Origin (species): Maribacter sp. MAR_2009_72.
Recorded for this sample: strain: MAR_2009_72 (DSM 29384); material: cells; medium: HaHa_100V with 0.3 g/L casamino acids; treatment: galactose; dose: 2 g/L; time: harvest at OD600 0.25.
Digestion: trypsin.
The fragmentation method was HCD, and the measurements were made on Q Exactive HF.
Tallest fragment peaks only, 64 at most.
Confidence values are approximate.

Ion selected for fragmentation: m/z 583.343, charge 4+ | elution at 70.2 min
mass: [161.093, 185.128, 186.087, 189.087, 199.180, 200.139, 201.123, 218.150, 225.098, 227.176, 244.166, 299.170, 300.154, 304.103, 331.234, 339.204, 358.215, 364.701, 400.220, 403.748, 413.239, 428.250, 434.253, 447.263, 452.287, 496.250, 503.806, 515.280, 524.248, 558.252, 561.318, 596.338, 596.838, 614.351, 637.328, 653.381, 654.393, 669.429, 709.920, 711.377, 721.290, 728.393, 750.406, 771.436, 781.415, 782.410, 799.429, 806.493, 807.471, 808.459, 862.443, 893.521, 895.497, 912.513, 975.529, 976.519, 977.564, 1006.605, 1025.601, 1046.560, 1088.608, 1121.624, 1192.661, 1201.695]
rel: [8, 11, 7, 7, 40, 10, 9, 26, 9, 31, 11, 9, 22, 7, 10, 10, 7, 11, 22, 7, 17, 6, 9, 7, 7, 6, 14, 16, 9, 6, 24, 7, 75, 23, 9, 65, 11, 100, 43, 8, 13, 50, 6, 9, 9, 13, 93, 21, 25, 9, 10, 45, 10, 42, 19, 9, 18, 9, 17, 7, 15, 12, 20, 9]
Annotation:
y2 +AK	218.150
y3 +I	331.234
y7	669.429
y8 +H	806.493
y8^2	403.748
y9 +S	893.521
y9^2	447.263
y10 +I	1006.605
y10^2	503.806
y11 +D	1121.624
y11^2	561.318
y12 +A	1192.661
y12^2	596.838
y13^2 +L	653.381
y14^2 +L	709.920
b4	428.250
b5 +S	515.280
b6 +V	614.351
b7 +N	728.393
b7^2	364.701
b8 +A	799.429
b8^2	400.220
b9 +I	912.513
b10 +L	1025.601
y2-18	200.139
y2-17	201.123
b6-18	596.338
b8-18	781.415
b8-17	782.410
b9-17	895.497
a8	771.436
internal IA	185.128
internal NA	186.087
internal IL-28	199.180
internal SH	225.098
internal IL	227.176
internal NAI	299.170
internal IAD	300.154
internal PAGL	339.204
internal LLAD	413.239
internal PAGLI	452.287
Suggested sequence: KIADSVNAILLADISHPAGLIAK
Confidence: almost certain, 99%
Theoretical neutral mass: 2329.3369 Da
Share of listed intensity explained: 81%
Backbone bonds with an ion: 15 of 22
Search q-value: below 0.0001